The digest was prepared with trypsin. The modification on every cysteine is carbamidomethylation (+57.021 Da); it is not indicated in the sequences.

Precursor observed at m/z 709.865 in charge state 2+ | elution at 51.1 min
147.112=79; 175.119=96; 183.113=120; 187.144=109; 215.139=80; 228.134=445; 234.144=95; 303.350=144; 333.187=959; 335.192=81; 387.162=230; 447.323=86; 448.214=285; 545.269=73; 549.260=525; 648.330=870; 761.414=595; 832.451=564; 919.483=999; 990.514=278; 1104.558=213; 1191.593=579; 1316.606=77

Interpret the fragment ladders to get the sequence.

The precursor ion at m/z 709.865 carries charge 2+, so its neutral mass is 1417.715 Da.

Stepping through the y ions from the C-terminus, beginning from water plus a proton (19.018):
y1 175.119: +156.101 = R
y3 333.187: +158.068 = a gap (could be A + S, or G + T, in either order)
y4 448.214: +115.027 = perhaps D
y5 549.260: +101.046 = T
y6 648.330: +99.070 = V
y7 761.414: +113.084 = L/I
y8 832.451: +71.037 = A
y9 919.483: +87.032 = S
y10 990.514: +71.031 = A
y11 1104.558: +114.044 = N
y12 1191.593: +87.035 = S
From the end of the y ladder to the whole peptide (MH+): 227.13 = a gap (could be A + R, or L/I + N, or Q + V, in either order)

Result: [227.13 Da]SNASALVT[115.027 Da][158.068 Da]R, incomplete where a mass is shown. Each L may be isoleucine.

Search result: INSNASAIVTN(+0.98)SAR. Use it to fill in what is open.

IN weighs 227.127, for the gap of 227.13.
N(+0.98) weighs 115.027, for the gap of 115.027.
SA weighs 158.069, for the gap of 158.068.
Its calculated mass is 1417.716 Da, and the precursor gives 1417.715.

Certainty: 99%
Fragment matches: 175.119 [y1], 333.187 [y3], 448.214 [y4], 549.260 [y5], 648.330 [y6], 761.414 [y7], 832.451 [y8], 919.483 [y9], 990.514 [y10], 1104.558 [y11], 1191.593 [y12], 228.134 [b2], 387.162 [int NSNA]